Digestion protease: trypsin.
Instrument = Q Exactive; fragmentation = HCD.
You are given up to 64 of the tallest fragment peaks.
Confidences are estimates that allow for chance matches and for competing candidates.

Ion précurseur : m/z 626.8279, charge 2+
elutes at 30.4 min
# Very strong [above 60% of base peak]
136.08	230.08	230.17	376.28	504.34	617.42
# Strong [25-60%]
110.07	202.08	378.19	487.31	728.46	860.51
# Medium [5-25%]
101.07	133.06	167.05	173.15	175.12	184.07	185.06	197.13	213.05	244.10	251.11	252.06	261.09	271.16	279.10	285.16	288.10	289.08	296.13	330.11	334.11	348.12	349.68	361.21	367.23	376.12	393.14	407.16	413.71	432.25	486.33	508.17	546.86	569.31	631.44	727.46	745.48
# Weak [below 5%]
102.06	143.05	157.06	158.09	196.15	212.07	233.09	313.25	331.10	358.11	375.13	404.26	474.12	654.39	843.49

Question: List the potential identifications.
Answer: NDYDQLQK[+229.1629], confident

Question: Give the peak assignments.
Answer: 376.28 y1, 504.34 y2, 617.42 y3, 745.48 y4, 860.51 y5, 230.08 b2, 393.14 b3, 508.17 b4, 486.33 y2-18, 487.31 y2-17, 728.46 y4-17, 843.49 y5-17, 212.07 b2-18, 213.05 b2-17, 375.13 b3-18, 376.12 b3-17, 202.08 a2, 244.10 int DQ, 251.11 int DY-28, 279.10 int DY, 407.16 int YDQ, 101.07 Imm-Q, 136.08 Imm-Y, 230.17 whole tag

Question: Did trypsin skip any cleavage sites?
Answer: None were missed.

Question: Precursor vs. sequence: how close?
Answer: Against the calculated m/z of 626.8222, the error is +9.1 ppm.

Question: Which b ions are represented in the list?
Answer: b2, b3 and b4.